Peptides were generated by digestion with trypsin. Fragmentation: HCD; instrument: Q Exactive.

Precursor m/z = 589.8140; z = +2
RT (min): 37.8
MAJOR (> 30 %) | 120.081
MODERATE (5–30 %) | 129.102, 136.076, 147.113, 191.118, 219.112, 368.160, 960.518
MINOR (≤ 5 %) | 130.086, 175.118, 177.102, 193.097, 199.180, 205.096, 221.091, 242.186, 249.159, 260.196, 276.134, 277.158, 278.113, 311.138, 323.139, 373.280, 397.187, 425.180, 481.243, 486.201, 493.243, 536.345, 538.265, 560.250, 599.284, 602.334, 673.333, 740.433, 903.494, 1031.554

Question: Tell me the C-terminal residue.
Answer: Lysine, K.

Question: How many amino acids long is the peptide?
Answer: It contains 10 residues.

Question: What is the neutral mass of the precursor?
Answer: In daltons, 1177.613, from (m/z − 1.00728) × 2.

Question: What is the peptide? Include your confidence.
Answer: FAGYGFYLLK - 99%

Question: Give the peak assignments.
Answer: 120.081 -> immonium F, 129.102 -> y1-H2O, 130.086 -> y1-NH3, 136.076 -> immonium Y, 147.113 -> y1, 177.102 -> int GF-CO, 191.118 -> a2, 193.097 -> int GY-CO, 205.096 -> int GF, 219.112 -> b2, 221.091 -> int GY, 242.186 -> y2-H2O, 260.196 -> y2, 276.134 -> b3, 278.113 -> int GYG, 311.138 -> int FY, 368.160 -> int YGF, 373.280 -> y3, 425.180 -> int GYGF, 481.243 -> int GFYL, 536.345 -> y4, 740.433 -> y6, 903.494 -> y7, 960.518 -> y8, 1031.554 -> y9

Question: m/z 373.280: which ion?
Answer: For m/z 373.280, the assignment is y3: the last 3 residues (LLK), charge 1+.

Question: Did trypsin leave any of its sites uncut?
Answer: No, none.

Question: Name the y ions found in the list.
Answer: y1, y2, y3, y4, y6, y7, y8 and y9.